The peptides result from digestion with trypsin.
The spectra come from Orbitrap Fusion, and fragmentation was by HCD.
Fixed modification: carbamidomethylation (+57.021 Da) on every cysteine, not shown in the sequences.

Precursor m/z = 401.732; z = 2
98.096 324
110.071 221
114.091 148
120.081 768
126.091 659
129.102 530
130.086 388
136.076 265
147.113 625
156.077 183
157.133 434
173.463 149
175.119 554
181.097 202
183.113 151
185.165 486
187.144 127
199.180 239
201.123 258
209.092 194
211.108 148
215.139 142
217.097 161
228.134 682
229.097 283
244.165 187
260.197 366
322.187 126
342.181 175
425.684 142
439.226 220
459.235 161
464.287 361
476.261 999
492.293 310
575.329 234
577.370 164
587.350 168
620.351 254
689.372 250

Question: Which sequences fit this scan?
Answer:
* LNVPGFR (confident)

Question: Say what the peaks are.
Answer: imm. F at 120.081; y1 at 175.119; b2-NH3 at 211.108; b2 at 228.134; y2 at 322.187; y4-NH3 at 459.235; y4 at 476.261; y5 at 575.329; y6 at 689.372